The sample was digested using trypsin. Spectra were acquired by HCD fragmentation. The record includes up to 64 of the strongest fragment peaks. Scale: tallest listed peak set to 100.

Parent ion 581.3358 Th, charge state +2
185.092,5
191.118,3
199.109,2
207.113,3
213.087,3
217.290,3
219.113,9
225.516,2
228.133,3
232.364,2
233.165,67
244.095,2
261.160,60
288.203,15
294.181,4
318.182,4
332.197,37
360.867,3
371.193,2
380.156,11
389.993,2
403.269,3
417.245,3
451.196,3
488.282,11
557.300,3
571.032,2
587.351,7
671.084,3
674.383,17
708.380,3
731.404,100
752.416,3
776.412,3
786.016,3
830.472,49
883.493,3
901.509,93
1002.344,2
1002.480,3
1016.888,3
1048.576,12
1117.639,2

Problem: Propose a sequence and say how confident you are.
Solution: LFAVGSVAELR
Est. probability: 99%

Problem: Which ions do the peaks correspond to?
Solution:
- 191.12: int FA-CO
- 219.11: int FA
- 228.13: int AVG
- 233.17: a2
- 261.16: b2
- 288.20: y2
- 294.18: y5++
- 318.18: int FAV
- 332.20: b3
- 417.25: y3
- 488.28: b5
- 587.35: y5
- 674.38: b7
- 731.40: y7
- 830.47: y8
- 883.49: y9-H2O
- 901.51: y9
- 1048.58: y10

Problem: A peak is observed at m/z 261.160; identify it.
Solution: Assignment for m/z 261.160: b2, i.e. the first 2 residues (LF), charge 1+.

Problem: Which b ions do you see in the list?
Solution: b2, b3, b5 and b7.

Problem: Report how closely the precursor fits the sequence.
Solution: The m/z calculates to 581.3350, so the error is +1.5 ppm.